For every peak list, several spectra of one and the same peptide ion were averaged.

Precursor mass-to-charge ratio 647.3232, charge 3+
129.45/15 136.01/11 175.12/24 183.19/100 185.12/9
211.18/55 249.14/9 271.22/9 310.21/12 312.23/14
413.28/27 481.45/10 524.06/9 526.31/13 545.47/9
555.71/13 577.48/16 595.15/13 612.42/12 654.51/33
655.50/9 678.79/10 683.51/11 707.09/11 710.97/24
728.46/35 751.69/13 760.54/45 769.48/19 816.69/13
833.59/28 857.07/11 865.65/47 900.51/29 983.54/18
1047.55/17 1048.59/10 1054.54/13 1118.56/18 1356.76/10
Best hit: PLPIVGNMAM[+15.9949]MDQLTHR
Confidence in the match: 85%
Alternatives: PLPIVGNMAMM[+15.9949]DQLTHR (15%)
Mods: oxidation on M10
Cleavages seen: 12 of 16
Residues whose order the peaks leave open: P1-L2, P3-I4, G6-M8
Fragment assignments for the first candidate:
175.12,y1
183.19,a2
211.18,b2
312.23,y2
413.28,y3
526.31,y4
654.51,y5
655.50,y5+i
710.97,y12^2
760.54,y13^2
769.48,y6
865.65,y15^2
900.51,y7
1047.55,y8
1048.59,y8+i
1118.56,y9

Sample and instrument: The specimen is from Zea mays. Precursor fragmentation: HCD. Fragment tolerance: 0.5 m/z.